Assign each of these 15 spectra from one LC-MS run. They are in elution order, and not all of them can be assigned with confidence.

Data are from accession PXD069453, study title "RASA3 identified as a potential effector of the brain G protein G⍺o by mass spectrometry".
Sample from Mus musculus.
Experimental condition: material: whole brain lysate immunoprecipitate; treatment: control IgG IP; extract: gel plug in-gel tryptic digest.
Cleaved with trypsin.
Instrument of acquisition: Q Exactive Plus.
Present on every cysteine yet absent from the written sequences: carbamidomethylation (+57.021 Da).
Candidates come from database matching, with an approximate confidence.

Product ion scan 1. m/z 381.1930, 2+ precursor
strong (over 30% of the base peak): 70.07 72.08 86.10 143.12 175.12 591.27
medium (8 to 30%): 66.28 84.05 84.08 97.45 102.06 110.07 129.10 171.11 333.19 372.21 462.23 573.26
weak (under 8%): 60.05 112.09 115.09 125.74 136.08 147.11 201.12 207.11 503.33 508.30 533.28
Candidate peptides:
* AVEESAR	70%
* other	30%
Measured neutral mass: 760.371 Da
Peak labels: 60.05 = S immonium; 72.08 = V immonium; 84.05 = E-18 immonium; 102.06 = E immonium; 112.09 = R-17 immonium; 143.12 = a2; 171.11 = b2; 175.12 = y1; 333.19 = y3; 462.23 = y4; 573.26 = y5-18; 591.27 = y5

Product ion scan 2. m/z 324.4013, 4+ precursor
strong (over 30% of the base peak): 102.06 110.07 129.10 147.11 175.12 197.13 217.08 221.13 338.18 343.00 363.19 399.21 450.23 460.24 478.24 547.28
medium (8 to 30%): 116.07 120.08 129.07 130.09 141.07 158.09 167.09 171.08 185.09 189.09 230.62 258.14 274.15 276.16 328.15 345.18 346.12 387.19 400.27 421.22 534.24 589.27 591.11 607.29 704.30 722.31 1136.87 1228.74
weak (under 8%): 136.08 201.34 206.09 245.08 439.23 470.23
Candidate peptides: none found
Measured neutral mass: 1293.576 Da

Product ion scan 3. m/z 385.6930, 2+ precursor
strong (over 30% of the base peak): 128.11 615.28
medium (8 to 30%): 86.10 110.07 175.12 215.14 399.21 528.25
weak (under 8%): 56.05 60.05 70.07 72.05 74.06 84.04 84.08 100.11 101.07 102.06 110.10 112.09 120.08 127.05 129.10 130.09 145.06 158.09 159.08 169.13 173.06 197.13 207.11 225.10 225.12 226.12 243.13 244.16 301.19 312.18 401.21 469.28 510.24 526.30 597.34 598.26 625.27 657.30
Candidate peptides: no peptide assigned
Measured neutral mass: 769.371 Da

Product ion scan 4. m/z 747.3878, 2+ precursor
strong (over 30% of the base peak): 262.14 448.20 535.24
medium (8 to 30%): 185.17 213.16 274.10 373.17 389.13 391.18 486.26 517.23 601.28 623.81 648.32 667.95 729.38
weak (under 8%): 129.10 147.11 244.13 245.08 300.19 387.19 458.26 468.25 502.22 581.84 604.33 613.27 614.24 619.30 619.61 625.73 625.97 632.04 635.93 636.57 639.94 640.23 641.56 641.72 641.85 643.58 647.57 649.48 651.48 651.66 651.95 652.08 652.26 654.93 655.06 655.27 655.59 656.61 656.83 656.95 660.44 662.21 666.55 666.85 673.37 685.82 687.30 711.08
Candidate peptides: no peptide assigned
Measured neutral mass: 1492.761 Da

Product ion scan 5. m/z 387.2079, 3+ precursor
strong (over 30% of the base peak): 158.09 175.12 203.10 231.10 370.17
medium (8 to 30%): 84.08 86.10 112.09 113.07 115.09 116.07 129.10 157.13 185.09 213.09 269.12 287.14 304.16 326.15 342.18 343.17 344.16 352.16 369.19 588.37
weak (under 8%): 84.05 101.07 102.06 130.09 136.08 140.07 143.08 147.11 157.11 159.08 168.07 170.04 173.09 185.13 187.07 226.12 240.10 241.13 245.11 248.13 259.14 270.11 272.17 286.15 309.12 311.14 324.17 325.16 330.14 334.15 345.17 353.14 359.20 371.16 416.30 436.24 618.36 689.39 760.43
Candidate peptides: not identified
Measured neutral mass: 1158.602 Da

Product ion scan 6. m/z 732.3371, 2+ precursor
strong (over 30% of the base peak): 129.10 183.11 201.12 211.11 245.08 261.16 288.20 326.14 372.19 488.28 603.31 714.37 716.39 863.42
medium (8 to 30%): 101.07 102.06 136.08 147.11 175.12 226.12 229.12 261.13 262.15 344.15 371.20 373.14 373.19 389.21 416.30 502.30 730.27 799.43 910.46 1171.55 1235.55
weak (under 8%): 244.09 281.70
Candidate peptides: none found
Measured neutral mass: 1462.660 Da

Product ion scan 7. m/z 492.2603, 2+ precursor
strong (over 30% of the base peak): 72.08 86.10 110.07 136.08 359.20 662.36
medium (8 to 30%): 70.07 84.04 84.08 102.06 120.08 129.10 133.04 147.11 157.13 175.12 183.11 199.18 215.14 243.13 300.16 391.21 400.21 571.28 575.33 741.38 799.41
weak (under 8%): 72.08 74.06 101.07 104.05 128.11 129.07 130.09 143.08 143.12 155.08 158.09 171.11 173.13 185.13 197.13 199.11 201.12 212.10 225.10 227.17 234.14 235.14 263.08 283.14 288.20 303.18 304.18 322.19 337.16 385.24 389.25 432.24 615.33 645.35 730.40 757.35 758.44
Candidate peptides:
* LEGLPDPSR	45%
* other	55%
Measured neutral mass: 982.506 Da
Peak labels: 70.07 = P immonium; 84.04 = E-18 immonium; 86.10 = L/I immonium; 102.06 = E immonium; 158.09 = y1-17; 175.12 = y1; 215.14 = a2; 243.13 = b2; 300.16 = b3; 359.20 = y3; 571.28 = y5; 741.38 = y7

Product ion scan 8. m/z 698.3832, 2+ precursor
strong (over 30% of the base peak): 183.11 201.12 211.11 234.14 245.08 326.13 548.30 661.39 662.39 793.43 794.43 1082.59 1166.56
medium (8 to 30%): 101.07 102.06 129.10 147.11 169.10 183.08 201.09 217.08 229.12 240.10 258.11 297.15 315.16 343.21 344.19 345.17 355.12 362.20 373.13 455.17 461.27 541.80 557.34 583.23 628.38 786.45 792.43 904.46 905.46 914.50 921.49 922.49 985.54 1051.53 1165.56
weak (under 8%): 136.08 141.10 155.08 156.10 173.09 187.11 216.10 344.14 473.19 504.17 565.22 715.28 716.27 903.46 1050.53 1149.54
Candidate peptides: no confident match
Measured neutral mass: 1394.752 Da

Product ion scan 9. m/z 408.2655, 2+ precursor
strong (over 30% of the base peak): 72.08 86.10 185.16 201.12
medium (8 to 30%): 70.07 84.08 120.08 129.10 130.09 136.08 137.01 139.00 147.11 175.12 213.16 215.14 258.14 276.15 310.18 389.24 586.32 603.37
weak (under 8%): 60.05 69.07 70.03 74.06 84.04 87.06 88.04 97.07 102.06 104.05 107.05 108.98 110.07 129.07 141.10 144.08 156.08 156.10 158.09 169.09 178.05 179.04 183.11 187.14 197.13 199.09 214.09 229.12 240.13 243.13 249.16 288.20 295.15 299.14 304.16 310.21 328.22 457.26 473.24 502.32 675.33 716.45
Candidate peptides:
* VITLIEK	45%
* VLTLIEK	45%
These differ only by I and L, which have the same mass.
Measured neutral mass: 814.516 Da
Peak labels for the first candidate: 72.08 = V immonium; 74.06 = T immonium; 84.04 = E-18 immonium; 84.08 = K-17 immonium; 86.10 = L/I immonium; 102.06 = E immonium; 129.10 = y1-18; 130.09 = y1-17; 147.11 = y1; 185.16 = a2; 187.14 = internal-IT-28; 197.13 = internal-IT-18; 213.16 = b2; 215.14 = internal-IT; 243.13 = internal-IE; 258.14 = y2-18; 276.15 = y2; 310.21 = internal-ITL-18; 328.22 = internal-ITL; 389.24 = y3; 457.26 = internal-TLIE; 502.32 = y4; 603.37 = y5; 716.45 = y6

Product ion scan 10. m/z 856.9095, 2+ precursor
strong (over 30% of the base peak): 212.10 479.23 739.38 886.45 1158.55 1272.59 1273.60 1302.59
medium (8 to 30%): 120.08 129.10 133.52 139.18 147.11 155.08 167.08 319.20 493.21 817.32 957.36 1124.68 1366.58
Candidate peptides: unassigned
Measured neutral mass: 1711.804 Da

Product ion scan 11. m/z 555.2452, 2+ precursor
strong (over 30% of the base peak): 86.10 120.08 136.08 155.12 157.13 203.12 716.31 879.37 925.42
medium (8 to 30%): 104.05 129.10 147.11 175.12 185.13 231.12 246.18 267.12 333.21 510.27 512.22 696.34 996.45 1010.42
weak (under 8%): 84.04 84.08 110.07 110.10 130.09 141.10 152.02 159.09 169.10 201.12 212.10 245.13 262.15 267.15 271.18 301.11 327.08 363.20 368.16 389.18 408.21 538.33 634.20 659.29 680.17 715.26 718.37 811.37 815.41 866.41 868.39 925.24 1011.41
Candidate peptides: unidentified
Measured neutral mass: 1108.476 Da

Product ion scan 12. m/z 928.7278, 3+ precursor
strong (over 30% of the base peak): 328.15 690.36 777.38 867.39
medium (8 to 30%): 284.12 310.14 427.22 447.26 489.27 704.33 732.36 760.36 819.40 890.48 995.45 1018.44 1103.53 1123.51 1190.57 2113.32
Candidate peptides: no confident match
Measured neutral mass: 2783.162 Da

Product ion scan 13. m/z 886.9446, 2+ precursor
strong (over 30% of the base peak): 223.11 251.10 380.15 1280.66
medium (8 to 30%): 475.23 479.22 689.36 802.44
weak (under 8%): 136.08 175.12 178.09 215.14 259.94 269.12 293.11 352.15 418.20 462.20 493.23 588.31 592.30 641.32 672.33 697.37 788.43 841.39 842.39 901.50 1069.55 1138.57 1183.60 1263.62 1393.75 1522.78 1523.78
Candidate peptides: none found
Measured neutral mass: 1771.875 Da

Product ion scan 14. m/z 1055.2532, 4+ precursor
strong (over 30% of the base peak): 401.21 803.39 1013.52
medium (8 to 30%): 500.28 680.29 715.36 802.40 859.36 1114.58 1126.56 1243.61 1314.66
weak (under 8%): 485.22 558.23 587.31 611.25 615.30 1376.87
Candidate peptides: unassigned
Measured neutral mass: 4216.984 Da

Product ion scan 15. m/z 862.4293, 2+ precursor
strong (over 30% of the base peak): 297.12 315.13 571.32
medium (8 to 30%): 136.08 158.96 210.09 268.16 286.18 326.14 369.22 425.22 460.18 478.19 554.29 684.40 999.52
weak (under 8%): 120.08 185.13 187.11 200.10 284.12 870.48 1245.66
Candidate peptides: none found
Measured neutral mass: 1722.844 Da